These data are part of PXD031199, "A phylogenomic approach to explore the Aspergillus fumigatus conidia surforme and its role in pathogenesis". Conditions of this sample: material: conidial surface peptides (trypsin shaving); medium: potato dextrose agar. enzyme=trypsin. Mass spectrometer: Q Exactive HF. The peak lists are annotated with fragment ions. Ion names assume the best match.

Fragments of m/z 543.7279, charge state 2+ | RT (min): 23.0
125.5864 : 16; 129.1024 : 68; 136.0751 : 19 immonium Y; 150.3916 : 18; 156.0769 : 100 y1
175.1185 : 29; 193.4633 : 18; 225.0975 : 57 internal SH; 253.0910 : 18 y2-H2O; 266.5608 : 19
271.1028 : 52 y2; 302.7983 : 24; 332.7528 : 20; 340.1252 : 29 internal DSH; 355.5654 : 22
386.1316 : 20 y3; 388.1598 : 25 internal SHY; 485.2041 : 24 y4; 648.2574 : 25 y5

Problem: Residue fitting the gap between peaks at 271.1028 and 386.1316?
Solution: The spacing comes out at 115.0288. That corresponds to aspartate (D), residue mass 115.0269.

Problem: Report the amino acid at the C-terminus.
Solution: That is histidine (H).

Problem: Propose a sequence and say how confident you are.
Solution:
1. VDSHYVDDH (prob. 0.99)

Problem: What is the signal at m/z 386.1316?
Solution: Ion: y3. m/z: 386.1316. Corresponds to the last 3 residues (DDH), charge 1+.